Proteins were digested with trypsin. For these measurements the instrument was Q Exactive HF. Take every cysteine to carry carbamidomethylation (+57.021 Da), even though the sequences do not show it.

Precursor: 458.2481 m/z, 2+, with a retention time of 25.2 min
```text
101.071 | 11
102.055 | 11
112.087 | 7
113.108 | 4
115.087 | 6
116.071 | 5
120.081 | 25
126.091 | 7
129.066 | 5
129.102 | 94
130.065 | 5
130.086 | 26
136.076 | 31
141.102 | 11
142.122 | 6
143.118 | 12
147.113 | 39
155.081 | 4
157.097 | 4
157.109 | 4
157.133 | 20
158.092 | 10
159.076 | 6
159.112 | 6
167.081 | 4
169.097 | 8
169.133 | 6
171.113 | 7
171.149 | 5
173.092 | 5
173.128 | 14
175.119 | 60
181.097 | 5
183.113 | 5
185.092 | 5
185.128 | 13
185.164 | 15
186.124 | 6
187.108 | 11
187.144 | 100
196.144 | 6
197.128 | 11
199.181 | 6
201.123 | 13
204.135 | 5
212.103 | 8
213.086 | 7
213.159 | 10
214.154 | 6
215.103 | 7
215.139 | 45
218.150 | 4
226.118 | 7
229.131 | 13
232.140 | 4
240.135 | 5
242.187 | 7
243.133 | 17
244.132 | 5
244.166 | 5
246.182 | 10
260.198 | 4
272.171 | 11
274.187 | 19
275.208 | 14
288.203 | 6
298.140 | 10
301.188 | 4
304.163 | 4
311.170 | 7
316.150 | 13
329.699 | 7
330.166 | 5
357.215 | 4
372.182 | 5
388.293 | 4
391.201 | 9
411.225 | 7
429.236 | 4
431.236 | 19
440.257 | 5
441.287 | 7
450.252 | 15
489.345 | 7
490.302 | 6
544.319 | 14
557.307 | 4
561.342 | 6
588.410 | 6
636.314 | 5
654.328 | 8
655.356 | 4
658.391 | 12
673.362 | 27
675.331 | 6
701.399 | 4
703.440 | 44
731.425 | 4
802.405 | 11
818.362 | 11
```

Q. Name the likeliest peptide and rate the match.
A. LEQ[Deamidated]LGAQR 95%

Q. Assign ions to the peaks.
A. immonium Q (101.071); immonium E (102.055); immonium R-NH3 (112.087); y1-H2O (157.109); y1-NH3 (158.092); y1 (175.119); a2 (215.139); b2 (243.133); y4 (431.236); y5 (544.319); y6 (673.362); y7 (802.405)

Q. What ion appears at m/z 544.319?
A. m/z 544.319 corresponds to y5, i.e. the last 5 residues (LGAQR), charge 1+.

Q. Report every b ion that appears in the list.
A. b2.

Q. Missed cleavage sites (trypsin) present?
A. Count: 0.

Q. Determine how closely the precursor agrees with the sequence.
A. The calculated m/z equals 458.2483; accordingly, the error equals -0.5 ppm.